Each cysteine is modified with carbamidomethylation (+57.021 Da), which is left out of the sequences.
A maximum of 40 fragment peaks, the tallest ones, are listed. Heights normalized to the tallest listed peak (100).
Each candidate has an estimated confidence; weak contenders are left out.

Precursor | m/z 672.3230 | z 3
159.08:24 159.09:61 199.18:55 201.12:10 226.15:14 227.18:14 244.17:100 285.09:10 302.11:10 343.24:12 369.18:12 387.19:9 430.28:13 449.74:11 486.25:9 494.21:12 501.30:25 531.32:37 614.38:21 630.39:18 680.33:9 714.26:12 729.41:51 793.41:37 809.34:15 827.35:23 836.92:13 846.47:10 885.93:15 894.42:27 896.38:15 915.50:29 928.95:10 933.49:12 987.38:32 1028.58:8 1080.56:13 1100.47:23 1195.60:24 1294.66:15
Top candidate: SASDDHTICLWDISAVPK
Confidence: 99%
Intensity explained: 58%; Bond coverage: 10 of 17; Source protein: Histone-binding protein RBBP4 (RBBP4, Q09028); Residues: 195-212; Protein's organism: Homo sapiens; Precursor neutral mass: 2013.947 Da; Stretches of unproven order: S1-A2, S3-T7, S14-A15, P17-K18
Identified fragments:
159.08 24 b2
159.09 61 Imm-W
199.18 55 ?
201.12 10 int IS
226.15 14 y2-H2O
227.18 14 ?
244.17 100 y2
285.09 10 ?
302.11 10 int WD
343.24 12 y3
369.18 12 ?
387.19 9 int DISA
430.28 13 ?
449.74 11 y8-NH3++
486.25 9 ?
494.21 12 ?
501.30 25 y5
531.32 37 ?
614.38 21 y6
630.39 18 ?
680.33 9 ?
714.26 12 b7
729.41 51 y7
793.41 37 ?
809.34 15 b8-H2O
827.35 23 b8
836.92 13 ?
846.47 10 ?
885.93 15 ?
894.42 27 ?
896.38 15 ?
915.50 29 y8
928.95 10 y16++
933.49 12 ?
987.38 32 b9
1028.58 8 y9
1080.56 13 ?
1100.47 23 b10
1195.60 24 ?
1294.66 15 ?

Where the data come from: In terms of species, the sample is from Homo sapiens. Conditions of this sample: material: peripheral blood mononuclear cell nuclear extract; treatment: none (nuclear proteome); extract: nuclear extract, FASP digest; method: label-free, SAX fractionation; fraction: SAX pH 4. Which fragmentation method? HCD.